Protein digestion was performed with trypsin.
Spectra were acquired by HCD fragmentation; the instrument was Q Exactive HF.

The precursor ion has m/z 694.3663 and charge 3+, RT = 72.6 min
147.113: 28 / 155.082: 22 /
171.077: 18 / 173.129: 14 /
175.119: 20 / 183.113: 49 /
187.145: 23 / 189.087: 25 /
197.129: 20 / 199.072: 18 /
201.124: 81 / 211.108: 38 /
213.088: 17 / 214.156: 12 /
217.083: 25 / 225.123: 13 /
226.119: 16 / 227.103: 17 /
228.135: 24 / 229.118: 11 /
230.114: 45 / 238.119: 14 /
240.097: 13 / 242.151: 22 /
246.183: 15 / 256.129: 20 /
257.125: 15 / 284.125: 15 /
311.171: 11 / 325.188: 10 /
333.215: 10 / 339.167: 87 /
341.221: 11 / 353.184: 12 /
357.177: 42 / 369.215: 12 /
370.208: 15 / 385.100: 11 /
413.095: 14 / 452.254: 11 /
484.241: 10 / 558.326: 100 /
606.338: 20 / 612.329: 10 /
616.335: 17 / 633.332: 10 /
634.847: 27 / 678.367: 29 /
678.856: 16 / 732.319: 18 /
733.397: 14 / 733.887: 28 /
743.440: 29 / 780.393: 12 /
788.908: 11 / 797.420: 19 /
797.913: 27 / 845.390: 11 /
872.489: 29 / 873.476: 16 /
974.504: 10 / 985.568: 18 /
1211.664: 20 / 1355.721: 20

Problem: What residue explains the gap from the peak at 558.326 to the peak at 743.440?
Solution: Subtraction gives 185.114, which matches the residue mass of lysine (K) with carbamidomethylation (185.116).

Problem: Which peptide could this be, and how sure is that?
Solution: EVQLQQSGPELEK[Carbamidomethyl]PGASVK
Posterior probability: 0.90
Competing matches: nothing close

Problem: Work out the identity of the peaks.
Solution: 147.113 (y1+), 246.183 (y2+), 333.215 (y3+), 558.326 (y6+), 743.440 (y7+), 872.489 (y8+), 985.568 (y9+), 1211.664 (y11+), 606.338 (y11++), 634.847 (y12++), 1355.721 (y13+), 678.367 (y13++), 229.118 (b2+), 357.177 (b3+), 733.887 (y14-NH3++), 797.420 (y15-H2O++), 797.913 (y15-NH3++), 211.108 (b2-H2O+), 339.167 (b3-H2O+), 452.254 (b4-H2O+), 201.124 (a2+), 155.082 (GP internal), 214.156 (QL-CO internal), 226.119 (PGA internal), 227.103 (PE internal), 228.135 (VQ internal), 242.151 (QL internal), 257.125 (QQ internal), 284.125 (GPE internal), 341.221 (VQL internal), 370.208 (QLQ internal)

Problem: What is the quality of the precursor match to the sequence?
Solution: Calculated m/z 694.3673 implies an error of -1.4 ppm.

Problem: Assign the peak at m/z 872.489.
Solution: Ion: y8+. m/z: 872.489. Corresponds to the last 8 residues (EKPGASVK), charge 1+.

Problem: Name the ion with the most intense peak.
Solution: m/z 558.326 is labelled y6+, which refers to the last 6 residues (PGASVK), charge 1+.